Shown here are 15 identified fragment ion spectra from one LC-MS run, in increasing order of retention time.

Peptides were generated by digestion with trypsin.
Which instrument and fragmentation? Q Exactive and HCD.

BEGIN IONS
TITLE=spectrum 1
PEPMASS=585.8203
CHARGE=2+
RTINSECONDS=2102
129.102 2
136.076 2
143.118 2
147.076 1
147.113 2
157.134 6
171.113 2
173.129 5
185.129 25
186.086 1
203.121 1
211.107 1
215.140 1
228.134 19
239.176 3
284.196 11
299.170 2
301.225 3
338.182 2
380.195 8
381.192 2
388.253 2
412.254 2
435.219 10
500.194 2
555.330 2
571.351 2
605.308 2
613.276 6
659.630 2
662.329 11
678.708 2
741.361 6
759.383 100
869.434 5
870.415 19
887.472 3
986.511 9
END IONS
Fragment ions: 147.113 -> y1 +K | 388.253 -> y4 +AGL | 605.308 -> y6 +GC[+57.0215] | 662.329 -> y7 +G | 759.383 -> y8 +P | 380.195 -> y8^2 | 986.511 -> y10 +VQ | 185.129 -> b2 +IA | 284.196 -> b3 +V | 412.254 -> b4 +Q | 129.102 -> y1-H2O | 870.415 -> y9-NH3 | 157.134 -> a2 | 143.118 -> int. AV-CO | 171.113 -> int. AV | 228.134 -> int. VQ | 299.170 -> int. AVQ | 500.194 -> int. PGGC[+57.0215]AG
Call: IAVQPGGC[+57.0215]AGLK
Confidence: 99%
Alternative assignments: nothing close
Theoretical neutral mass: 1169.6227 Da; Share of listed intensity explained: 79%

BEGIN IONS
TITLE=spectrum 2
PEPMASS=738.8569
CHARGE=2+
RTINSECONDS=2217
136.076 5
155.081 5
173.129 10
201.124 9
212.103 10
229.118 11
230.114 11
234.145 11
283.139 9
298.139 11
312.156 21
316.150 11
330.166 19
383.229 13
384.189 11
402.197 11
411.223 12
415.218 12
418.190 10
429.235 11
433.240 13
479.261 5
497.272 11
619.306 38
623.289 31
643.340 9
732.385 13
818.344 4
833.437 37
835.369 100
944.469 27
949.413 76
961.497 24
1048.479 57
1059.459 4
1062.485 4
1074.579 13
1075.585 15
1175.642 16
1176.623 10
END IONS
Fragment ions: 623.289 -> y5 | 835.369 -> y7 +PD | 418.190 -> y7^2 | 949.413 -> y8 +N | 1048.479 -> y9 +V | 229.118 -> b2 +ID | 330.166 -> b3 +T | 429.235 -> b4 +V | 818.344 -> y7-NH3 | 312.156 -> b3-H2O | 411.223 -> b4-H2O | 201.124 -> a2 | 212.103 -> int. NP | 298.139 -> int. DTV-H2O | 316.150 -> int. DTV | 415.218 -> int. DTVV | 136.076 -> immonium Y
Call: IDTVVNPDYNGNR
Confidence: 99%
Alternative assignments: nothing close
Theoretical neutral mass: 1475.7005 Da; Share of listed intensity explained: 56%
Another precursor seems to contribute: ATQTLQTLGEAQSK (2+, m/z 738.39): 234.145 -> y2 | 402.197 -> b4 | 433.240 -> y4 | 619.306 -> y6 | 643.340 -> b6 | 732.385 -> y7 | 833.437 -> y8 | 961.497 -> y9 | 1074.579 -> y10

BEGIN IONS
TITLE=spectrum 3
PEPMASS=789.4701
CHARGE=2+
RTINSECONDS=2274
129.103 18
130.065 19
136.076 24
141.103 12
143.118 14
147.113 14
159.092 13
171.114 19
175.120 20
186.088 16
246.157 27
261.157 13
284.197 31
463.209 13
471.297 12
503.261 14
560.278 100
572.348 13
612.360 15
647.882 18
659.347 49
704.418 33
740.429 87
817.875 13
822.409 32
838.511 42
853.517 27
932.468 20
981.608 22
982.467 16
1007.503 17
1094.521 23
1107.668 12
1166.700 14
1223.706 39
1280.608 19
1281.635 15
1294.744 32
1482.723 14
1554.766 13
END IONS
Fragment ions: 147.113 -> y1 +K | 471.297 -> y5 | 572.348 -> y6 +T | 740.429 -> y8 +PA | 853.517 -> y9 +L | 981.608 -> y10 +K | 1166.700 -> y12 +GQ | 1223.706 -> y13 +G | 612.360 -> y13^2 | 1294.744 -> y14 +A | 647.882 -> y14^2 | 704.418 -> y15^2 +I | 171.114 -> b2 +AV | 284.197 -> b3 +I | 838.511 -> b9 | 1107.668 -> b12 +PAT | 129.103 -> y1-H2O | 143.118 -> a2 | 186.088 -> int. GQ
Call: AVIAGGQKLPATGPAVK
Confidence: 99%
Alternative assignments: nothing close
Theoretical neutral mass: 1576.9301 Da; Share of listed intensity explained: 50%

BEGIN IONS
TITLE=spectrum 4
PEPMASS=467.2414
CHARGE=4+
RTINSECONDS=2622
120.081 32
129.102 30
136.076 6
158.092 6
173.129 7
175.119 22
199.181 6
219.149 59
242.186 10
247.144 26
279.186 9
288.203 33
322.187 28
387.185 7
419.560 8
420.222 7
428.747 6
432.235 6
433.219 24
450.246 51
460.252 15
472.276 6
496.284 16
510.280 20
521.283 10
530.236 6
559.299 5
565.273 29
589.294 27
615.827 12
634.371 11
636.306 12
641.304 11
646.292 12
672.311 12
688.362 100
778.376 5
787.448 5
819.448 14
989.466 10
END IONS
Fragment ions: 175.119 -> y1 +R | 322.187 -> y2 +F | 450.246 -> y3 +Q | 565.273 -> y4 +D | 636.306 -> y5 +A | 641.304 -> y10^2 | 242.186 -> b2 +LK | 472.276 -> b4 +ET | 428.747 -> b7^2 +LDR | 510.280 -> b8^2 +Y | 615.827 -> b10^2 +PN | 158.092 -> y1-NH3 | 432.235 -> y3-H2O | 433.219 -> y3-NH3 | 120.081 -> immonium F | 136.076 -> immonium Y
Call: LKETLDRYPNADQFR
Confidence: 99%
Alternative assignments: nothing close
Theoretical neutral mass: 1864.9432 Da; Share of listed intensity explained: 39%

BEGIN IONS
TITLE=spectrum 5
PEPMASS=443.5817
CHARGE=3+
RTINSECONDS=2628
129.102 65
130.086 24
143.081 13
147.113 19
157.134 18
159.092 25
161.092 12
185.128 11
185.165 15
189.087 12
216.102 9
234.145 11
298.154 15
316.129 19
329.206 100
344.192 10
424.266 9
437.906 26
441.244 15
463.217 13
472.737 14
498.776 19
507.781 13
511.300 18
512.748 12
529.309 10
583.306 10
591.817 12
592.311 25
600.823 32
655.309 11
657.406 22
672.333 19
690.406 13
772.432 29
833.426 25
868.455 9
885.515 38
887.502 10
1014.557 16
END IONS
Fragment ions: 147.113 -> y1 +K | 234.145 -> y2 +S | 657.406 -> y6 | 329.206 -> y6^2 | 772.432 -> y7 +D | 885.515 -> y8 +L | 1014.557 -> y9 +E | 507.781 -> y9^2 | 600.823 -> y10^2 +W | 672.333 -> b5 | 591.817 -> b10^2 | 129.102 -> y1-H2O | 130.086 -> y1-NH3 | 498.776 -> y9-H2O^2 | 592.311 -> y10-NH3^2 | 298.154 -> b2-NH3 | 655.309 -> b5-NH3 | 583.306 -> b10-NH3^2 | 437.906 -> precursor-NH3^3 | 316.129 -> int. WE | 424.266 -> int. GRPL | 159.092 -> immonium W
Call: KWELDGRPLSK
Confidence: 99%
Alternative assignments: nothing close
Theoretical neutral mass: 1327.7248 Da; Share of listed intensity explained: 70%

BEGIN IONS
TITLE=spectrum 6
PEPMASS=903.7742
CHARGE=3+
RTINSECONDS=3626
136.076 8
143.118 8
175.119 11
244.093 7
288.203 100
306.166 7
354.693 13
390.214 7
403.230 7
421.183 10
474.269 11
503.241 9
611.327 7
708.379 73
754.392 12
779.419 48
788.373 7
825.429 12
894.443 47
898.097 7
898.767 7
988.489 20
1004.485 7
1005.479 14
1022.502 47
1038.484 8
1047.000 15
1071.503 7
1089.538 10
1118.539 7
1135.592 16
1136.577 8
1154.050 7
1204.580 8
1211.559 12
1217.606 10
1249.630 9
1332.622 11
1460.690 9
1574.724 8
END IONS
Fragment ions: 175.119 -> y1 +R | 288.203 -> y2 +L | 403.230 -> y3 +D | 474.269 -> y4 +A | 611.327 -> y5 +H | 306.166 -> y5^2 | 708.379 -> y6 +P | 354.693 -> y6^2 | 779.419 -> y7 +A | 390.214 -> y7^2 | 894.443 -> y8 +D | 1022.502 -> y9 +Q | 1135.592 -> y10 +L | 1249.630 -> y11 +N | 1047.000 -> y18^2 | 1204.580 -> y21^2 +TTI | 754.392 -> b7 | 825.429 -> b8 +A | 988.489 -> b9 +Y | 1089.538 -> b10 +T | 1217.606 -> b11 +Q | 1332.622 -> b12 +D | 1460.690 -> b13 +Q | 1574.724 -> b14 +N | 1118.539 -> b20^2 | 1154.050 -> b21^2 +A | 1211.559 -> b22^2 +D | 1004.485 -> y9-H2O | 1005.479 -> y9-NH3 | 503.241 -> y9-NH3^2 | 1038.484 -> y18-NH3^2 | 143.118 -> a2 | 898.097 -> precursor-NH3^3 | 244.093 -> int. QD | 421.183 -> int. DAPH | 136.076 -> immonium Y
Call: GLMTTIHAYTQDQNLQDAPHADLR
Confidence: 99%
Alternative assignments: nothing close
Theoretical neutral mass: 2708.2977 Da; Share of listed intensity explained: 96%

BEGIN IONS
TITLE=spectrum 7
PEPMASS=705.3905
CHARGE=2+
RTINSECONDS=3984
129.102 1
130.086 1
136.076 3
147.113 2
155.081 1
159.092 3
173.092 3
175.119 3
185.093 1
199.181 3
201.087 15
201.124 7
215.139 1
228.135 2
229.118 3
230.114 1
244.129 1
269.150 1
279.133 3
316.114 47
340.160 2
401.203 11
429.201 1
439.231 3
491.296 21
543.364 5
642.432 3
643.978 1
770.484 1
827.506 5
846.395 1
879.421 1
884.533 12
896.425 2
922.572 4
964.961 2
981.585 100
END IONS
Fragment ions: 175.119 -> y1 +R | 543.364 -> y5 | 642.432 -> y6 +V | 770.484 -> y8 +GA | 827.506 -> y9 +G | 884.533 -> y10 +G | 981.585 -> y11 +P | 491.296 -> y11^2 | 201.087 -> b2 +AE | 316.114 -> b3 +D | 429.201 -> b4 +I | 173.092 -> a2 | 401.203 -> a4 | 155.081 -> int. PG | 201.124 -> int. DI-CO | 228.135 -> int. GAV | 229.118 -> int. DI | 340.160 -> int. PGGGA | 439.231 -> int. PGGGAV
Call: AEDIPGGGAVAAILR
Confidence: 99%
Alternative assignments: nothing close
Theoretical neutral mass: 1408.7674 Da; Share of listed intensity explained: 87%

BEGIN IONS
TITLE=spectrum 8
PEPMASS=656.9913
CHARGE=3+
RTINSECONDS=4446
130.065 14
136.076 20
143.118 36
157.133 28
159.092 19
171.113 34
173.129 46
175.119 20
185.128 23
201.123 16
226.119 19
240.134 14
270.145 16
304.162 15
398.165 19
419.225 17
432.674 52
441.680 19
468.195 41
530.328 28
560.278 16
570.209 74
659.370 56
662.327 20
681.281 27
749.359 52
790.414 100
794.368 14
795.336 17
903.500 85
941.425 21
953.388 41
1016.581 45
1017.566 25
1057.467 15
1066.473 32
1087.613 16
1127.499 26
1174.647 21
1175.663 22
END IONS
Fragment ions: 175.119 -> y1 +R | 530.328 -> y4 +EIL | 659.370 -> y5 +E | 790.414 -> y6 +M | 903.500 -> y7 +L | 1016.581 -> y8 +L | 1087.613 -> y9 +A | 1174.647 -> y10 +S | 570.209 -> b5 | 398.165 -> b7^2 +PQ | 441.680 -> b8^2 +S | 953.388 -> b9 +A | 1066.473 -> b10 +L | 432.674 -> b8-H2O^2 | 468.195 -> b9-H2O^2 | 157.133 -> int. AL-CO | 185.128 -> int. AL | 226.119 -> int. PQ
Call: HASNC[+57.0215]PQSALLMEEILR
Confidence: 99%
Alternative assignments: nothing close
Theoretical neutral mass: 1967.9557 Da; Share of listed intensity explained: 59%

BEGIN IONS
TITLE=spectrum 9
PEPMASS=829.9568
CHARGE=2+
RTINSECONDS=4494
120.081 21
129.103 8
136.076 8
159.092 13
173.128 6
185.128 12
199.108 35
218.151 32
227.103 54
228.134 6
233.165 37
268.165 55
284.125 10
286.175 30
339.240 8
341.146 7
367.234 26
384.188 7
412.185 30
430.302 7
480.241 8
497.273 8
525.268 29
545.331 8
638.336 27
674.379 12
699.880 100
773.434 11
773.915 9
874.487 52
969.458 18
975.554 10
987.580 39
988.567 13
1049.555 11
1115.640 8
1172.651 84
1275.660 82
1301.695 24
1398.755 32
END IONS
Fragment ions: 218.151 -> y2 +AK | 430.302 -> y4 +LV | 545.331 -> y5 +D | 674.379 -> y6 +E | 773.434 -> y7 +V | 874.487 -> y8 +T | 987.580 -> y9 +I | 1115.640 -> y11 +GA | 1172.651 -> y12 +G | 1301.695 -> y13 +E | 1398.755 -> y14 +P | 699.880 -> y14^2 | 129.103 -> y1-H2O | 233.165 -> a2 | 185.128 -> int. AI | 199.108 -> int. PE-CO | 227.103 -> int. PE | 268.165 -> int. AIT-H2O | 284.125 -> int. PEG | 286.175 -> int. AIT | 341.146 -> int. PEGG | 412.185 -> int. PEGGA | 525.268 -> int. PEGGAI | 120.081 -> immonium F
Call: LFPEGGAITVEDLVAK
Confidence: 99%
Alternative assignments: nothing close
Theoretical neutral mass: 1657.8927 Da; Share of listed intensity explained: 74%

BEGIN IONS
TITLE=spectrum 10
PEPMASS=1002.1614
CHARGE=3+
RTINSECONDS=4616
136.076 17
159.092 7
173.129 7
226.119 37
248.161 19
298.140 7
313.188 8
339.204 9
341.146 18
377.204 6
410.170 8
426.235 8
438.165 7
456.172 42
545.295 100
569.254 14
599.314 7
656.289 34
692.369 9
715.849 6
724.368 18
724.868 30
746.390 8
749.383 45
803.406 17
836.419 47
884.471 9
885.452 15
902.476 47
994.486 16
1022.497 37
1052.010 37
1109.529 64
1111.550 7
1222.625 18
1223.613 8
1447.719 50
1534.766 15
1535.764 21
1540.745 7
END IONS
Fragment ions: 248.161 -> y2 +TK | 377.204 -> y3 +E | 545.295 -> y5 +PA | 692.369 -> y6 +F | 749.383 -> y7 +G | 836.419 -> y8 +S | 1022.497 -> y9 +W | 1109.529 -> y10 +S | 1222.625 -> y11 +L | 1447.719 -> y13 +PQ | 724.368 -> y13^2 | 1534.766 -> y14 +S | 1052.010 -> y20^2 | 313.188 -> b3 +LAQ | 599.314 -> b7 | 746.390 -> b8 +F | 803.406 -> b9 +G | 902.476 -> b10 +V | 715.849 -> y13-NH3^2 | 994.486 -> y19-H2O^2 | 884.471 -> b10-H2O | 885.452 -> b10-NH3 | 1540.745 -> b17-NH3 | 226.119 -> int. PQ | 298.140 -> int. PAE | 339.204 -> int. PQL | 341.146 -> int. PGGE | 426.235 -> int. ISPQ | 456.172 -> int. PGGED | 159.092 -> immonium W | 724.868 -> y13^2 13C | 1535.764 -> y14 13C
Call: LAQASGAFGVPGGEDISPQLSWSGFPAETK
Confidence: 99%
Alternative assignments: nothing close
Theoretical neutral mass: 3003.4614 Da; Share of listed intensity explained: 89%

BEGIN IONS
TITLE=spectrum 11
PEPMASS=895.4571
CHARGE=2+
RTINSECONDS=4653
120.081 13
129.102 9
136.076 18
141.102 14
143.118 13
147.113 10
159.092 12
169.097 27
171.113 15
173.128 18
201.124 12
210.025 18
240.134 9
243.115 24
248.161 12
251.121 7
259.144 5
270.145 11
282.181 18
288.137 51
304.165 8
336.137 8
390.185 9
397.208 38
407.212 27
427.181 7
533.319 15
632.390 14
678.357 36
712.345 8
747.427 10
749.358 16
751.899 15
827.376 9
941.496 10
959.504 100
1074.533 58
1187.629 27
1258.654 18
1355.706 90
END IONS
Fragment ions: 147.113 -> y1 +K | 248.161 -> y2 +T | 747.427 -> y7 | 959.504 -> y9 +PD | 1074.533 -> y10 +D | 1187.629 -> y11 +I | 1258.654 -> y12 +A | 1355.706 -> y13 +P | 678.357 -> y13^2 | 751.899 -> y14^2 +F | 288.137 -> b3 +VGM | 941.496 -> y9-H2O | 129.102 -> a2 | 141.102 -> int. PA-CO | 169.097 -> int. PA | 173.128 -> int. VT-CO | 201.124 -> int. VT | 282.181 -> int. PAI | 336.137 -> int. GMF | 397.208 -> int. PAID | 427.181 -> int. PDDV | 120.081 -> immonium F
Call: VGMFPAIDPDDVTALTK
Confidence: 99%
Alternative assignments: nothing close
Theoretical neutral mass: 1788.8968 Da; Share of listed intensity explained: 71%

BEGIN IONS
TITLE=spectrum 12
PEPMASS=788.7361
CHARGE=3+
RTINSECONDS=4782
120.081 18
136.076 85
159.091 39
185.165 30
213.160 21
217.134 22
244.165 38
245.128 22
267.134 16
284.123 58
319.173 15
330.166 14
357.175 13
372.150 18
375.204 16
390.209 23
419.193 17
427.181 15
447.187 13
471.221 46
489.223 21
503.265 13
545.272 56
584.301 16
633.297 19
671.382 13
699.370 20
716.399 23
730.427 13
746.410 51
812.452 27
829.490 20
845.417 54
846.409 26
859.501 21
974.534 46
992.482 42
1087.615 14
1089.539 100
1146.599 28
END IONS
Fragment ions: 244.165 -> y2 +PK | 375.204 -> y3 +M | 503.265 -> y4 +Q | 845.417 -> y7 +VNE | 992.482 -> y8 +F | 1089.539 -> y9 +P | 545.272 -> y9^2 | 213.160 -> b2 +VL | 716.399 -> b6 | 699.370 -> b6-NH3 | 812.452 -> b7-NH3 | 185.165 -> a2 | 217.134 -> int. PF-CO | 245.128 -> int. PF | 284.123 -> int. PAD | 357.175 -> int. NEL | 372.150 -> int. NEQ | 447.187 -> int. PADY | 471.221 -> int. VNEQ | 120.081 -> immonium F | 136.076 -> immonium Y
Call: VLFNELLPADYPFVNEQMPK
Confidence: 90%
Alternative assignments: nothing close
Theoretical neutral mass: 2363.1872 Da; Share of listed intensity explained: 63%

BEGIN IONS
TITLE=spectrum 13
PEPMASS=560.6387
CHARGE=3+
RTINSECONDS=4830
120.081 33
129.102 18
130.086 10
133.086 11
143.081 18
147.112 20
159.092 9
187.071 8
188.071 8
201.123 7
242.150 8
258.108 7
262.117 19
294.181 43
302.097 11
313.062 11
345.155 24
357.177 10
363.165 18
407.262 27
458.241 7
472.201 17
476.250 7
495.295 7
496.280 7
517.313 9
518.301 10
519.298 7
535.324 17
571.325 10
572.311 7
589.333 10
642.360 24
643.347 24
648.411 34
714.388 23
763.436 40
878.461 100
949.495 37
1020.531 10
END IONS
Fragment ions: 147.112 -> y1 +K | 294.181 -> y2 +F | 407.262 -> y3 +L | 535.324 -> y4 +Q | 648.411 -> y5 +L | 763.436 -> y6 +D | 878.461 -> y7 +D | 949.495 -> y8 +A | 1020.531 -> y9 +A | 262.117 -> b2 +FN | 363.165 -> b3 +T | 476.250 -> b4 +L | 589.333 -> b5 +L | 129.102 -> y1-H2O | 130.086 -> y1-NH3 | 517.313 -> y4-H2O | 518.301 -> y4-NH3 | 345.155 -> b3-H2O | 458.241 -> b4-H2O | 571.325 -> b5-H2O | 572.311 -> b5-NH3 | 642.360 -> b6-H2O | 643.347 -> b6-NH3 | 714.388 -> b7-NH3 | 143.081 -> int. AA | 187.071 -> int. AD | 242.150 -> int. LQ | 258.108 -> int. AAD | 302.097 -> int. ADD | 357.177 -> int. DLQ | 472.201 -> int. DDLQ | 120.081 -> immonium F
Call: FNTLLAAADDLQLFK
Confidence: 99%
Alternative assignments: nothing close
Theoretical neutral mass: 1678.8930 Da; Share of listed intensity explained: 91%

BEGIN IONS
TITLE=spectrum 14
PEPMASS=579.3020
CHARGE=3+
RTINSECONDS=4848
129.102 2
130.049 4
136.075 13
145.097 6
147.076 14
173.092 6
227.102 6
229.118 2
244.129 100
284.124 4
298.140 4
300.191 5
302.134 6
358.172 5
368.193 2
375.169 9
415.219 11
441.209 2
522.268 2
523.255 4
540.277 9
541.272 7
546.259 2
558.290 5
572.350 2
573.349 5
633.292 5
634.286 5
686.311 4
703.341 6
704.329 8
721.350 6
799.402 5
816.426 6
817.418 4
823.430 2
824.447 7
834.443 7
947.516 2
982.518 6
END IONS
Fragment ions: 147.076 -> y1 +Q | 244.129 -> y2 +P | 375.169 -> y3 +M | 173.092 -> b2 +TA | 358.172 -> b4 +NA | 558.290 -> b6 +TV | 721.350 -> b7 +Y | 947.516 -> b9 +LI | 130.049 -> y1-NH3 | 227.102 -> y2-NH3 | 441.209 -> b5-H2O | 540.277 -> b6-H2O | 703.341 -> b7-H2O | 704.329 -> b7-NH3 | 816.426 -> b8-H2O | 145.097 -> a2 | 229.118 -> int. ID | 284.124 -> int. DSV-H2O | 300.191 -> int. SVL | 302.134 -> int. DSV | 415.219 -> int. IDSV | 136.075 -> immonium Y
Call: TANATVYLIDSVLMPQ
Confidence: 99%
Alternative assignments: nothing close
Theoretical neutral mass: 1734.8862 Da; Share of listed intensity explained: 76%

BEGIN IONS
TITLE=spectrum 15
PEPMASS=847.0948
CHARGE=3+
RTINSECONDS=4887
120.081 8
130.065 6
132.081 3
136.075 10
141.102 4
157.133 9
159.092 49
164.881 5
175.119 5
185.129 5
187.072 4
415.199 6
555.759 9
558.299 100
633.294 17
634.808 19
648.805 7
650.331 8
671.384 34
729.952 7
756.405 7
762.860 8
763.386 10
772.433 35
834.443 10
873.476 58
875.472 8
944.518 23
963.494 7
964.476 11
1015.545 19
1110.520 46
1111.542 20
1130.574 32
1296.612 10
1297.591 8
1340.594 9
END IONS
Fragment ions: 175.119 -> y1 +R | 558.299 -> y6 | 671.384 -> y7 +L | 772.433 -> y8 +T | 873.476 -> y9 +T | 944.518 -> y10 +A | 1015.545 -> y11 +A | 1130.574 -> y12 +D | 185.129 -> b2 +AI | 650.331 -> b7 | 834.443 -> b9 +LA | 963.494 -> b10 +E | 1110.520 -> b11 +M[+15.9949] | 555.759 -> b11^2 | 1296.612 -> b12 +W | 648.805 -> b12^2 | 762.860 -> b14^2 +LD | 157.133 -> a2 | 187.072 -> int. AD | 415.199 -> int. WLD | 159.092 -> immonium W
Call: AIADAAHLAEM[+15.9949]WLDAATTLPAGASR
Confidence: 99%
Alternative assignments: nothing close
Theoretical neutral mass: 2538.2537 Da; Share of listed intensity explained: 76%